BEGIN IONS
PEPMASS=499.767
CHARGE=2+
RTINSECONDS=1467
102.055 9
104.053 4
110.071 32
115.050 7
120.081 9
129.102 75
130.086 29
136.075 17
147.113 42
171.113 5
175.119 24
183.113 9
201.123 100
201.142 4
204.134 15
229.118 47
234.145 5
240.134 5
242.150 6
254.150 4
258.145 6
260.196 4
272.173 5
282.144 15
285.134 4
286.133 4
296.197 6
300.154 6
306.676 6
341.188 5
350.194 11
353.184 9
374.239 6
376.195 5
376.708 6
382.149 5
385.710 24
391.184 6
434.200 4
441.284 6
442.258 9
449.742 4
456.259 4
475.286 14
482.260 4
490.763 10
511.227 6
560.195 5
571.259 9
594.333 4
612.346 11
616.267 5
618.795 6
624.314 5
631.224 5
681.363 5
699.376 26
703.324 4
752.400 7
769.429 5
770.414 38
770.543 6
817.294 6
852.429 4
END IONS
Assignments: {"201.12": "a2", "129.10": "y1-H2O", "229.12": "b2", "147.11": "y1", "770.41": "y7", "110.07": "H immonium", "130.09": "y1-NH3", "699.38": "y6", "385.71": "y7++", "282.14": "b3-H2O", "475.29": "y4", "350.19": "y6++", "612.35": "y5", "490.76": "p-H2O++", "752.40": "y7-H2O", "300.15": "b3", "376.71": "y7-H2O++", "374.24": "y3", "306.68": "y5++", "341.19": "y6-H2O++", "681.36": "y6-H2O", "594.33": "y5-H2O", "260.20": "y2"}
Ranked matches: {"DLASHTNLK": 0.99}
Elemental formula: C42H71N13O15
Monoisotopic mass: 997.5193 Da
From protein: Cwf15/Cwc15 cell cycle control protein (AXG93_2964s1190, A0A176VKH4)
Protein positions: 34-42
Neutral mass: 997.519 Da

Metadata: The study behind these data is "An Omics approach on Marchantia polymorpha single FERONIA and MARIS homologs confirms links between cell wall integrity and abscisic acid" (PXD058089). Source organism: Marchantia polymorpha. Digest: trypsin. Measured on Q Exactive Plus (HCD).